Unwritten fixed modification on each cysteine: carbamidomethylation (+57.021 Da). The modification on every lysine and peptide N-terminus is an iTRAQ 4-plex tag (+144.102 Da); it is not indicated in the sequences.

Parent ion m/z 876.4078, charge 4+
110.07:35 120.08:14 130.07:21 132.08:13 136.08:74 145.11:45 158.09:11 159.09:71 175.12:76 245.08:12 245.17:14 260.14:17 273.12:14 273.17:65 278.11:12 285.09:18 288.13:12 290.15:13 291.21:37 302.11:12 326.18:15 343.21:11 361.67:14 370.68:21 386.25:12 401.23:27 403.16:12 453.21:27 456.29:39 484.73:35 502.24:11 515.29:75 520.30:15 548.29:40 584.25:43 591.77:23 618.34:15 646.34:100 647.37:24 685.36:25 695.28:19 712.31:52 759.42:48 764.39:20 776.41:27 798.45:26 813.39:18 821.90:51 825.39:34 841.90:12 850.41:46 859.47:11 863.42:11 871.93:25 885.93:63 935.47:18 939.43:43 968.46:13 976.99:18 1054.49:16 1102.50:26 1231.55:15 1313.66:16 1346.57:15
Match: QQFVEYDKNSDGAVTWDEYNIQMYDR
Estimated probability: 0.99
Molecular formula: C149[13C]6H224N38[15N]2O51S; Precursor mass error: -0.2 ppm; Explained intensity: 63%; Backbone bonds with an ion: 21 of 25; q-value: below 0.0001; Order not fixed by the main ion series: Y6-D7, K8-S10, T15-W16
Marked peaks:
110.07 35 n/a
120.08 14 imm(F)
130.07 21 n/a
132.08 13 n/a
136.08 74 imm(Y)
145.11 45 cleaved tag
158.09 11 y(1)-NH3
159.09 71 imm(W)
175.12 76 y(1)
245.08 12 int(DE)
245.17 14 a(1)
260.14 17 int(TW-CO)
273.12 14 y(2)-NH3
273.17 65 b(1)
278.11 12 int(YN)
285.09 18 n/a
288.13 12 int(TW)
290.15 13 y(2)
291.21 37 n/a
302.11 12 int(WD)
326.18 15 n/a
343.21 11 n/a
361.67 14 n/a
370.68 21 n/a
386.25 12 n/a
401.23 27 b(2)
403.16 12 int(TWD)
453.21 27 y(3)
456.29 39 n/a
484.73 35 n/a
502.24 11 n/a
515.29 75 n/a
520.30 15 a(3)
548.29 40 b(3)
584.25 43 y(4)
591.77 23 n/a
618.34 15 n/a
646.34 100 n/a
647.37 24 b(4)
685.36 25 n/a
695.28 19 y(5)-NH3
712.31 52 y(5)
759.42 48 n/a
764.39 20 b(10)++
776.41 27 b(5)
798.45 26 n/a
813.39 18 b(11)-NH3++
821.90 51 b(11)++
825.39 34 y(6)
841.90 12 b(12)-NH3++
850.41 46 b(12)++
859.47 11 n/a
863.42 11 n/a
871.93 25 n/a
885.93 63 b(13)++
935.47 18 b(14)++
939.43 43 y(7)
968.46 13 n/a
976.99 18 b(15)-H2O++
1054.49 16 b(7)
1102.50 26 y(8)
1231.55 15 y(9)
1313.66 16 n/a
1346.57 15 y(10)

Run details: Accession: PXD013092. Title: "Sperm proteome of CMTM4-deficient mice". The sample is from Mus musculus. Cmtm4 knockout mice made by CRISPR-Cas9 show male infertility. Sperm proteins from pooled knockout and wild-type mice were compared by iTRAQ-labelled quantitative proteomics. Sample conditions: material: sperm; itraq mix: Cmtm4 knockout and wild type. Digestion enzyme: trypsin. Instrument: Q Exactive.